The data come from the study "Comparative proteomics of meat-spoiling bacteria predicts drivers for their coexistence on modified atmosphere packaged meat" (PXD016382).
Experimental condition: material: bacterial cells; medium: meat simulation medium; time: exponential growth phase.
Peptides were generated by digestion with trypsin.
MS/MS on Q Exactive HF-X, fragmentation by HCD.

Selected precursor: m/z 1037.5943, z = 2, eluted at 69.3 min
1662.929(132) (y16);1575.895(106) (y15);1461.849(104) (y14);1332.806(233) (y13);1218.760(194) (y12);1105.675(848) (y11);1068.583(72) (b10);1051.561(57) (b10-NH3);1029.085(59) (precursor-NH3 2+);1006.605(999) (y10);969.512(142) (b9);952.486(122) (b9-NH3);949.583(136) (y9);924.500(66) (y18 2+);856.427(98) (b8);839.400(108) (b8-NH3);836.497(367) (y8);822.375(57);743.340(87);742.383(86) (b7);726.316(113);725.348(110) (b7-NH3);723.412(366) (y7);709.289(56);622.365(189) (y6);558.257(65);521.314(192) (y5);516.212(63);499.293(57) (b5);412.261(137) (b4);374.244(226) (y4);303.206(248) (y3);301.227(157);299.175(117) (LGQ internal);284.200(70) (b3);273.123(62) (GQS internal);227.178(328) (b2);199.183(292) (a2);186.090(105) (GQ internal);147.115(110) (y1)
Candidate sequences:
- LLGQSNENIVGLLTTFAGVK [firm]
Molecular formula: C93H156N24O29 | Theoretical neutral mass: 2073.1470 Da | Share of listed intensity explained: 92% | Bond coverage: 17 of 19 | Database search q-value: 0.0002 | From protein: UDP-N-acetylmuramoylalanine--D-glutamate ligase (murD, A0AAW9K2X2) | Species: Carnobacterium maltaromaticum | Precursor neutral mass: 2073.174 Da | Order not shown by the fragments: G18-V19